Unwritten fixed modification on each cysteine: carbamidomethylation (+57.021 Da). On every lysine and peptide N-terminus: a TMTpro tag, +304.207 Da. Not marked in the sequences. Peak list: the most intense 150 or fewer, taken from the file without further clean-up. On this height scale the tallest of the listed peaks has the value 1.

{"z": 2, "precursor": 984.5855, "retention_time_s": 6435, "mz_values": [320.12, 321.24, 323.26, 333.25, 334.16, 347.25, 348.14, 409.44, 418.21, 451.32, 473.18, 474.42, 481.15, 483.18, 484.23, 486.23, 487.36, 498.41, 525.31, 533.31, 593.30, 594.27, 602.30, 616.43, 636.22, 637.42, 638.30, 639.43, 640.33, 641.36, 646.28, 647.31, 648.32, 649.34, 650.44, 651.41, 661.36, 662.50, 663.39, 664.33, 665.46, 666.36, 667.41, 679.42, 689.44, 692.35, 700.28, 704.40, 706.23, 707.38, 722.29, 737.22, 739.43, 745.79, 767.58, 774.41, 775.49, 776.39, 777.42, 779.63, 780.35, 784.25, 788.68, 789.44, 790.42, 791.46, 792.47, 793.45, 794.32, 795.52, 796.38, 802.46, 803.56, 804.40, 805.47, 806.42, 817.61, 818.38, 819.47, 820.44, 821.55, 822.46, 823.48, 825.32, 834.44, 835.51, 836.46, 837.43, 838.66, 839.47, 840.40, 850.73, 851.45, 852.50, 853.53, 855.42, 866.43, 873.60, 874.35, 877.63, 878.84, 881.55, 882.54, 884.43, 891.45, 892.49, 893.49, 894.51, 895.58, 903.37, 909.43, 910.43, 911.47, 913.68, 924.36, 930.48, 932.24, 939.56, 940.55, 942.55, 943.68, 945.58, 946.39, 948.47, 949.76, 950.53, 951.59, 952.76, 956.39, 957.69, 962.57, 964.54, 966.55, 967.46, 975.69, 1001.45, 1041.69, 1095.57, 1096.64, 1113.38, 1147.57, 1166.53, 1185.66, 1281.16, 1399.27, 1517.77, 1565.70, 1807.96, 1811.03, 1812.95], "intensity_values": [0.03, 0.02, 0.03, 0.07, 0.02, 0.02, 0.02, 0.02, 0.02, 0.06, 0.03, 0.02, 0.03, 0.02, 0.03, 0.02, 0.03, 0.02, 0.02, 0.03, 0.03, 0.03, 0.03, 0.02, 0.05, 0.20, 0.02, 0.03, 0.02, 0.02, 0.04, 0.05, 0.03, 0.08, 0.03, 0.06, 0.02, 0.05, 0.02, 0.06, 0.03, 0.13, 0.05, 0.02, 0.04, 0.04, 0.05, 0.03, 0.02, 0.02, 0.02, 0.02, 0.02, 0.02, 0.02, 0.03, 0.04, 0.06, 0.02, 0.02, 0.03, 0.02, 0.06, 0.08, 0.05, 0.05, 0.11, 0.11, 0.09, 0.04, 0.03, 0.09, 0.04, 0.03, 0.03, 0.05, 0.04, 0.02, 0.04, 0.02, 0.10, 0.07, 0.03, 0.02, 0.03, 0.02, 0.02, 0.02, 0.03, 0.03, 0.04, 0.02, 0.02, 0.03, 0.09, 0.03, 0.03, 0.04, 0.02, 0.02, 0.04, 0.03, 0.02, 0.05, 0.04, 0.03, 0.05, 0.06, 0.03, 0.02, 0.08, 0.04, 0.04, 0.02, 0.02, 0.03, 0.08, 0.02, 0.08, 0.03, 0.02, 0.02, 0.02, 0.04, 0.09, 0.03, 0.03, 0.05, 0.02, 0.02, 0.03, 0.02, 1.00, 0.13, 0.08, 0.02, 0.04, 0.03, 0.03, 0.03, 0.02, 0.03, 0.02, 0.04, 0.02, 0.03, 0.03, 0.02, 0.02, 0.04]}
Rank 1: VEGVLASVSGTNVK
Certainty: probable, 90%
Could also be: n/a
Modifications: only the fixed ones; Precursor error: +0.8 ppm; Explained intensity: 12%; Bonds covered: 7 of 13; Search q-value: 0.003; Protein match: Protein strawberry notch homolog 1 (SBNO1, A3KN83); Location: 1318-1331; Measured neutral mass: 1967.156 Da; Order not shown by the fragments: V1-V4, S7-V8, G10-T11, N12-V13
Peaks accounted for: y1 +K (451.32) | y3 +NV (664.33) | y5 +GT (822.46) | y6 +S (909.43) | y8 +SV (1095.57) | b4 (689.44) | b5 +L (802.46) | b6 +A (873.60) | b13 (1517.77) | y5-NH3 (805.47) | y6-H2O (891.45) | b6-H2O (855.42) | b7-H2O (942.55) | b10-H2O (1185.66) | y3 iso1 (665.46) | b5 iso1 (803.56) | y5 iso1 (823.48) | y6 iso1 (910.43) | b7-H2O iso1 (943.68)

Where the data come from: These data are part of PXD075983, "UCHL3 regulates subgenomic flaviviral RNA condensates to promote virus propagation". Sample from Homo sapiens. Recorded for this sample: strain: HEK293; material: streptavidin pulldown of cell lysate; extract: biotinylated proteins (BASU proximity labelling, streptavidin enrichment); mixed conditions: ZIKV sfRNA-BoxB or control RNA motif, Zika virus or mock infection. Peptides were produced with trypsin as the protease. Precursors were fragmented using CID; instrument: Q Exactive HF. Fragment m/z values are accurate only to about 0.5.